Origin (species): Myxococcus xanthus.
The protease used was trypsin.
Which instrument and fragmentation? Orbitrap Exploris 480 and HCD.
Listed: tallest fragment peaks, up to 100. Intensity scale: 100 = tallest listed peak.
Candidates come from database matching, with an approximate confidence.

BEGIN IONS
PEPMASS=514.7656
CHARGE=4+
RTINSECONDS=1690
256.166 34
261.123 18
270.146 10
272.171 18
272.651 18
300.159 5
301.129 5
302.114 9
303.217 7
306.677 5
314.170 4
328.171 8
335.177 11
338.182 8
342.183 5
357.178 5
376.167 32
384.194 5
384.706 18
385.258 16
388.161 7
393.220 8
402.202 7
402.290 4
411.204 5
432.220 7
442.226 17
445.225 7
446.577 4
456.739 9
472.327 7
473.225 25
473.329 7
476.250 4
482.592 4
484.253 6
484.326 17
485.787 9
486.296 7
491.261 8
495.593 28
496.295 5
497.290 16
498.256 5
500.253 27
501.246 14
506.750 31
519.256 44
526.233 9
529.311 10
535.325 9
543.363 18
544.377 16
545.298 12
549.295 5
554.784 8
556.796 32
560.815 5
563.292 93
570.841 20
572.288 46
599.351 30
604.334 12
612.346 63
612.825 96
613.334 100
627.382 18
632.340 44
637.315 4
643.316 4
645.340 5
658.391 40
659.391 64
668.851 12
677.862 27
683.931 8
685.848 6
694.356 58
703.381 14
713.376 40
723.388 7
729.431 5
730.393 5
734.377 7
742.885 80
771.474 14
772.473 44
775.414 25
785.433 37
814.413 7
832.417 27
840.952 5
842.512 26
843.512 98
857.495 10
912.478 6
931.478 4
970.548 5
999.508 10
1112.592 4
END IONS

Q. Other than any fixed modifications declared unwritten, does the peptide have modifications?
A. Modifications to report: none.

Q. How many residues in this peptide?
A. Residues: 17.

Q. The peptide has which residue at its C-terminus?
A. Arginine [R].

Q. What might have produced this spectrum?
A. PFMPVPYVIEQTHRGER
Confidence in the match: 99%
Alternatives: -

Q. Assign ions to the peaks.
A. 328.171 is int MPV, 376.167 is b3, 442.226 is y7++, 445.225 is a4, 473.225 is b4, 495.593 is y12+++, 500.253 is y4-NH3, 506.750 is y8++, 554.784 is y9-NH3++, 563.292 is y9++, 572.288 is b5, 612.825 is y10++, 637.315 is y5-NH3, 685.848 is y11-NH3++, 694.356 is y11++, 734.377 is y12-NH3++, 742.885 is y12++, 832.417 is b7, 840.952 is y14++, 931.478 is b8
Likely interfering peptide: KFDAGIAEIISHYPPDRK, 4+, precursor 515.03. Ions: 303.217 is y2, 519.256 is b5, 612.346 is y5, 632.340 is b6, 703.381 is b7, 775.414 is y6, 999.508 is y8, 1112.592 is y9